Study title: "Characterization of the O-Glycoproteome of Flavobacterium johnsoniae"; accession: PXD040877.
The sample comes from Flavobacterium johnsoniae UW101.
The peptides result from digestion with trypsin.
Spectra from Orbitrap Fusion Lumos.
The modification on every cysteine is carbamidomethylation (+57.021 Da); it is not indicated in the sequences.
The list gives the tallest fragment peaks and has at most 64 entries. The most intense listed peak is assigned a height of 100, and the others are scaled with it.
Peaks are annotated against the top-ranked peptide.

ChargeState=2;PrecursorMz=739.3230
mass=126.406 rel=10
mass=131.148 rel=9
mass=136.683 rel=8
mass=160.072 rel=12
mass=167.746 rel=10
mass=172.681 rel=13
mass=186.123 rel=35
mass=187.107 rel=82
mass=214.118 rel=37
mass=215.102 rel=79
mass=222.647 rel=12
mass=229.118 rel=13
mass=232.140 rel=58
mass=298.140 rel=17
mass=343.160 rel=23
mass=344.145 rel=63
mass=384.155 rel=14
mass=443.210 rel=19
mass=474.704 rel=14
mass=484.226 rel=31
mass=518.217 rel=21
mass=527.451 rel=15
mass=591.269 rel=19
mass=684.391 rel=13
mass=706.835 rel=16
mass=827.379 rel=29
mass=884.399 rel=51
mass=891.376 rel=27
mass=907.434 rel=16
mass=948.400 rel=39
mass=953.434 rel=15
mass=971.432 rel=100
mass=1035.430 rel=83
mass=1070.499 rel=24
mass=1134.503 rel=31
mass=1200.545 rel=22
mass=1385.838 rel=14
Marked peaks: y2 232.140 | y4 484.226 | y7 891.376 | y8 948.400 | y8(2+) 474.704 | y9 1035.430 | y9(2+) 518.217 | y10 1134.503 | b2 215.102 | b3 344.145 | b4 443.210 | y7-64 827.379 | y8-64 884.399 | y9-64 971.432 | y10-64 1070.499 | a2 187.107 | int. VE 229.118
Suggested sequence: N(deam)VEVSGPYM(ox)HDGR [0.90]
Formula: C61H92N18O23S
Calculated monoisotopic mass: 1476.6303 Da
Precursor error: +0.7 ppm
Observed mass: 1476.631 Da
Order not fixed by the main ion series: N1-V2, P7-M9, H10-D11, G12-R13